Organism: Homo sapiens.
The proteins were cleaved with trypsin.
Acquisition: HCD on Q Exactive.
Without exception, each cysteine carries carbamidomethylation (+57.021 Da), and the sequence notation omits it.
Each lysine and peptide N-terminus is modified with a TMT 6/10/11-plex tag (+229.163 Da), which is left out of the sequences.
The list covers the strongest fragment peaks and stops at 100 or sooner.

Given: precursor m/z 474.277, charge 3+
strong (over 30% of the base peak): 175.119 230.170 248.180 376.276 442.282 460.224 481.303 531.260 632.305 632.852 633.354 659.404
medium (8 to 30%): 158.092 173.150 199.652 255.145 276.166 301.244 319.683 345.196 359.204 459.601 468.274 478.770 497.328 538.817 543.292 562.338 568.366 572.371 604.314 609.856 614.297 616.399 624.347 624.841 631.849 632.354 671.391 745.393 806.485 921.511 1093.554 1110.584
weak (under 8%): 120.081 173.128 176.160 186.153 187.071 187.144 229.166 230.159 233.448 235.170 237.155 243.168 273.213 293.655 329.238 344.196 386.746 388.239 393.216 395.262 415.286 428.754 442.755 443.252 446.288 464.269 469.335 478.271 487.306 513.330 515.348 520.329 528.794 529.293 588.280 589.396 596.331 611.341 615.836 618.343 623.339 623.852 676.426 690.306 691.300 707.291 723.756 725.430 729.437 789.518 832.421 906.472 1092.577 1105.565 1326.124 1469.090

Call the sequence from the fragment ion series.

Since the precursor at m/z 474.277 has charge 3+, its neutral mass is 1419.809 Da.

y series from the C-terminal end, starting value H2O + H+ (19.018):
y1 175.119: +156.101 = R
y3 589.396: +414.277 = a gap that may be G + K(+229.16) (this step gives no order)
y4 676.426: +87.030 = S
y5 789.518: +113.092 = L/I
MH+ exceeds the last y ion by 631.30, corresponding to a gap, left open

b series, read from the N-terminus, beginning at a proton (1.007):
b1 345.196: +344.189 = D with the terminal +229.16
b2 460.224: +115.028 = D
b3 531.260: +71.036 = A
b4 632.305: +101.045 = T
b5 745.393: +113.088 = L/I
b6 832.421: +87.028 = S
Interval from the last b ion to the full peptide (MH+ less H2O): 570.38 = a gap, left open

These steps get as far as DDATLS<414.277>R, leaving the gaps open. L is written for L/I.

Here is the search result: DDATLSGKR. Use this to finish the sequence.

414.277 = GK(tmt) (calculated 414.279)
Calculated mass 1419.809 Da; observed 1419.809 Da.

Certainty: confident, 99%
Assigned peaks: whole tag 230.17, b2 460.22, y1 175.12, y7++ 481.30, b4 632.31, b3 531.26, y4-NH3 659.40, b1 345.20, y8++ 538.82, b4-H2O 614.30, p-H2O+++ 468.27, y3-NH3 572.37, y1-NH3 158.09, a4 604.31, b5 745.39, b8++ 623.85, y5-NH3++ 386.75, y4 676.43, y5++ 395.26, y5 789.52, y2-NH3 515.35, b6 832.42, y3 589.40